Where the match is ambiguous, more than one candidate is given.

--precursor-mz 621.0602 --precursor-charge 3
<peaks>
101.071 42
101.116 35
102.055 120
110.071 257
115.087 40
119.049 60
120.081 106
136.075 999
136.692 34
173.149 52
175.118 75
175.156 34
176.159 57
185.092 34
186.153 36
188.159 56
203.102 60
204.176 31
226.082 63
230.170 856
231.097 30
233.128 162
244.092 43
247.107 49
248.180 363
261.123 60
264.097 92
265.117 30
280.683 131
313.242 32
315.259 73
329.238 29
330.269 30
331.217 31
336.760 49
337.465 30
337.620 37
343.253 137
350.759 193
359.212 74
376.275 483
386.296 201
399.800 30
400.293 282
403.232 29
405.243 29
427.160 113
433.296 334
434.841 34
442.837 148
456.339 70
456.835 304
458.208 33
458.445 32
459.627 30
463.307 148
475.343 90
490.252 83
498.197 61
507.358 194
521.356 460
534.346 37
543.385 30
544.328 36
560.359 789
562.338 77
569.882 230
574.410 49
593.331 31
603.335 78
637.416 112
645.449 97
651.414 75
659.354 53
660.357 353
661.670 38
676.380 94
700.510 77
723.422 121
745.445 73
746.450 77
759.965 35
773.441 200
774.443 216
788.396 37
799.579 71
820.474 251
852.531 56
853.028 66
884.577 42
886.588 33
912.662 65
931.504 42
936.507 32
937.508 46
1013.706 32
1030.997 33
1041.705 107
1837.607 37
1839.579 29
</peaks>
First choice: [TMT6plex]-LK[TMT6plex]VLEPYPSK[TMT6plex]
Probability correct: 0.99
Runners-up: none
Modifications: a TMT 6/10/11-plex tag on the N-terminus, a TMT 6/10/11-plex tag on K2 and a TMT 6/10/11-plex tag on K10
Formula: C80[13C]12H152N15[15N]3O21
Precursor error: -5.7 ppm
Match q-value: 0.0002
Residues whose order the peaks leave open: none
What each peak is:
y1: 376.275
y2: 463.307
y3: 560.359
y3++: 280.683
y4: 723.422
y5: 820.474
y9++: 759.965
b1: 343.253
b2: 700.510
b2++: 350.759
b3: 799.579
b3++: 400.293
b4: 912.662
b4++: 456.835
b5: 1041.705
b5++: 521.356
b6++: 569.882
b7++: 651.414
y6-H2O: 931.504
a1: 315.259
a5: 1013.706
internal PS: 185.092
internal PY-CO: 233.128
internal PY: 261.123
E immonium: 102.055
Y immonium: 136.075
whole tag: 230.170

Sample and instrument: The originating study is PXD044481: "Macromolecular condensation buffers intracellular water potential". The specimen is from Mus musculus. Conditions of this sample: material: primary lung fibroblasts; tmt channels: control, hypoosmotic, hyperosmotic, low temperature, high temperature (duplicates) mixed in one run. The proteins underwent trypsin digestion. Instrument: Q Exactive; fragmentation: HCD.